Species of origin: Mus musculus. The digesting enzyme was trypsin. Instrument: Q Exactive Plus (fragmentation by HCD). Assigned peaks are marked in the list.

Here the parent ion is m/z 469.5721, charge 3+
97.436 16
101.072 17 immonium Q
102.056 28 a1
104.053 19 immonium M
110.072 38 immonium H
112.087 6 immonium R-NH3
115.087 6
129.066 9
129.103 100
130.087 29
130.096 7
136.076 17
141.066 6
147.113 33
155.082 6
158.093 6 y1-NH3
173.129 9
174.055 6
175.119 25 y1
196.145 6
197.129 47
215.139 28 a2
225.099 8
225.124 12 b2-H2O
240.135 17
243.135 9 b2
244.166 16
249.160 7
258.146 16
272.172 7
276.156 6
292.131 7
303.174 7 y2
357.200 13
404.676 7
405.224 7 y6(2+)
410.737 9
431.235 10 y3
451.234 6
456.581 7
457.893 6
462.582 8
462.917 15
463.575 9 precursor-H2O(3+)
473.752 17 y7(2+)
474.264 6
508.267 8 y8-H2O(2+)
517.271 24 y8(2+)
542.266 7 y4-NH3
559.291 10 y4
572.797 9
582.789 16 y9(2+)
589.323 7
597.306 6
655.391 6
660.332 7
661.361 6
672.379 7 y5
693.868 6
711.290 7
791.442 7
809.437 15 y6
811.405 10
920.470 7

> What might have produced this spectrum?
ELMSHHLQQQR
Reliability: 0.99

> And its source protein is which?
Nuclear receptor coactivator 3 (Ncoa3, O09000), residues 1231 to 1241.

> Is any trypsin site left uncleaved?
Missed cleavages: none.

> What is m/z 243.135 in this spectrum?
It is b2 at m/z 243.135: the first 2 residues (EL), charge 1+.

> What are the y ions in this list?
y1, y2, y3, y4, y5, y6, y7, y8 and y9.